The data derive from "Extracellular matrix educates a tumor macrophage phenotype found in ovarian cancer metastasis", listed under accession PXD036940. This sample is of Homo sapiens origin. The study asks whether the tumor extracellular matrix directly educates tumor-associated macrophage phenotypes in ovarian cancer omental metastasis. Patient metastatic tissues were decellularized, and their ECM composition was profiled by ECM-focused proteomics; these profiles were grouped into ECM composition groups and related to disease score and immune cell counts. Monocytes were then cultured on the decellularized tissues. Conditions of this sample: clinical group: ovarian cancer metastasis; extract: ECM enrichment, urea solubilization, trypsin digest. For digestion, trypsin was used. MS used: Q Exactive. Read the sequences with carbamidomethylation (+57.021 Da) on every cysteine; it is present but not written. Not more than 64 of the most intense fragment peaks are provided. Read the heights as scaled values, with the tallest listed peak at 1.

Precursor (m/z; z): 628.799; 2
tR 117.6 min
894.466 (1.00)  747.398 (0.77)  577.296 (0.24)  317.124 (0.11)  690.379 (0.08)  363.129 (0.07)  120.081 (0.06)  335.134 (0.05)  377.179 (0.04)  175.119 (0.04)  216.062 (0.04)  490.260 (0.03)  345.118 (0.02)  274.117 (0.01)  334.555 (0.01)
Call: [+43.0058]-DGFFGLSISDR (0.85); alternatively anything else (0.15)
Modifications: carbamylation on the N-terminus; Monoisotopic mass: 1255.5833 Da; Explained intensity: 95%; Bond coverage: 8 of 10; From protein: Laminin subunit beta-2 (LAMB2, P55268); Residues: 454-464; Protein's organism: Homo sapiens; Order not fixed by the main ion series: D1-G2, S9-D10
Labelled peaks: 894.466 -> y8, 747.398 -> y7, 577.296 -> y5, 690.379 -> y6, 363.129 -> b3, 120.081 -> immonium F, 335.134 -> a3, 377.179 -> y3, 175.119 -> y1, 216.062 -> b2, 490.260 -> y4, 345.118 -> b3-H2O